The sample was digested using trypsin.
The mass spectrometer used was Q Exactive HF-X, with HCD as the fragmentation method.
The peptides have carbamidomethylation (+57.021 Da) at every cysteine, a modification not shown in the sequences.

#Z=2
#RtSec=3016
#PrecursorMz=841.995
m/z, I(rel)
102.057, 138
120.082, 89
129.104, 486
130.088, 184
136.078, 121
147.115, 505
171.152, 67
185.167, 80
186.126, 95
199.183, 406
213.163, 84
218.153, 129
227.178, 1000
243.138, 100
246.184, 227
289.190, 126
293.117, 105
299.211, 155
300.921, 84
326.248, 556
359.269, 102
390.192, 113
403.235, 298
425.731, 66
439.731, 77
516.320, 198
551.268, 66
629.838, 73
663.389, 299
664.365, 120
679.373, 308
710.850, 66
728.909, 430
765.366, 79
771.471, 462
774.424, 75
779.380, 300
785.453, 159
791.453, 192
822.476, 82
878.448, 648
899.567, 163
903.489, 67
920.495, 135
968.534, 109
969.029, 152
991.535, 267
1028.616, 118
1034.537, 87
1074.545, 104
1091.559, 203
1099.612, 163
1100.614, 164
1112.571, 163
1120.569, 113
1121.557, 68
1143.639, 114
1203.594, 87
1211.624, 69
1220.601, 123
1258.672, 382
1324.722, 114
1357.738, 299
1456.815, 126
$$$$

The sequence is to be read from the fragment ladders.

The neutral mass of the precursor (m/z 841.995, 2+) is 1681.975 Da.

Here is the y series, read from the C-terminus and starting from water plus a proton (19.018):
y1 147.115: +128.097 = K
y2 246.184: +99.069 = V
y3 359.269: +113.085 = L/I
y? 771.471: +412.202 = unidentified residues
y? 899.567: +128.096 = K
y? 1028.616: +129.049 = E
y? 1143.639: +115.023 = D
y? 1258.672: +115.033 = D
y? 1357.738: +99.066 = V
y? 1456.815: +99.077 = V
Between the last y ion and the whole peptide (MH+): 226.17 = a mass that would fit L/I + L/I

The b series goes from the N-terminus, and its starting value is a proton (1.007):
b2 227.178: +226.171 = a mass that would fit L/I + L/I
b3 326.248: +99.070 = V
b? 1324.722: +998.474 = unidentified residues
What remains between the final b ion and the whole peptide (MH+, less water)? 340.25 = unidentified residues

These singly charged ions give only part of the sequence: [gap 226.171]VVDDEK[gap 412.202]LVK. Any L could be I.

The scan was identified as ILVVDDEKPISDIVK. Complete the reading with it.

The gap of 226.171 is IL, calculated 226.168.
The gap of 412.202 is PISD, calculated 412.196.
Its calculated mass is 1681.950 Da, and the precursor gives 1681.975.

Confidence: 99%
Assignments: y1 +K = 147.115, y2 +V = 246.184, y3 +I = 359.269, y7 = 771.471, y8 +K = 899.567, y9 +E = 1028.616, y10 +D = 1143.639, y11 +D = 1258.672, y11++ = 629.838, y12 +V = 1357.738, y12++ = 679.373, y13 +V = 1456.815, y13++ = 728.909, y14++ +L = 785.453, b2 +IL = 227.178, b3 +V = 326.248, b12 = 1324.722, y1-H2O = 129.104, y1-NH3 = 130.088, a2 = 199.183, internal-LV-CO = 185.167, internal-LV = 213.163, immonium E = 102.057